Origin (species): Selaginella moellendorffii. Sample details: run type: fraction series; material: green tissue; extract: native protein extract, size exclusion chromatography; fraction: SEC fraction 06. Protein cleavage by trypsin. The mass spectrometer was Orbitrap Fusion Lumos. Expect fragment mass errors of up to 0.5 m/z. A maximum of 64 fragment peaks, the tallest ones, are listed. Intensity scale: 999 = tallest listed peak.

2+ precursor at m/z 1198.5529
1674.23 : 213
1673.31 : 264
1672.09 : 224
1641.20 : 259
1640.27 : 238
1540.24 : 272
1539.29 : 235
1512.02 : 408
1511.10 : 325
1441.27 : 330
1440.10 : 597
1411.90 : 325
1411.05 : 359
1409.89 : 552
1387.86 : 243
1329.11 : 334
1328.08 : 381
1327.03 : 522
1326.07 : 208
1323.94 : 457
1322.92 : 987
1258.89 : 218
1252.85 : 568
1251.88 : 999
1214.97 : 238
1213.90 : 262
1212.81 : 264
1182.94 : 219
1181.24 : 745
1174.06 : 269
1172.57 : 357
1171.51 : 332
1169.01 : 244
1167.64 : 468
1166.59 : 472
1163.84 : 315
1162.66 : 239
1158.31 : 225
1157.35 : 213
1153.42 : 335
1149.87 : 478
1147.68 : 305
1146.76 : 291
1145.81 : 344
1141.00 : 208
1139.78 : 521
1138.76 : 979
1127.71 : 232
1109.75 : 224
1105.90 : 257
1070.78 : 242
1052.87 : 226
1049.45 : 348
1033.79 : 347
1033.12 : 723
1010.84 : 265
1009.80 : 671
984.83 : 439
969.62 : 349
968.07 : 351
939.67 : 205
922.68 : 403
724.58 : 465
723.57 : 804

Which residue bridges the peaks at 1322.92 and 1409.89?
It works out to 86.97, which fits serine (S) (residue mass 87.03).

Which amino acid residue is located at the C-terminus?
K (lysine).

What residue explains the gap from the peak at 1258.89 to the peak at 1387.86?
Between the peaks lies a gap of 128.97, matching glutamate (E), for which the residue mass is 129.04.

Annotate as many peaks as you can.
y11 1251.88 | y12 1322.92 | y10 1138.76 | y9 1009.80 | y11 isotope 1252.85 | y13 1409.89 | y10 isotope 1139.78 | y12 isotope 1323.94 | y8 922.68 | y13 isotope 1411.05 | b8-H2O 969.62 | y18 2+ 1049.45 | b10 1145.81 | y14 1511.10 | b10 isotope 1146.76 | y9 isotope 1010.84 | y19 2+ 1105.90 | b12 1387.86 | b10-H2O 1127.71 | b11 1258.89

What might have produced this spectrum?
EGLYFM[+15.9949]ETSALESTNVENAFK
Estimated confidence: 99%
Competing matches: nothing close

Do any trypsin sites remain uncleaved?
No.

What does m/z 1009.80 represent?
The signal at m/z 1009.80 corresponds to y9, namely the last 9 residues (STNVENAFK), charge 1+.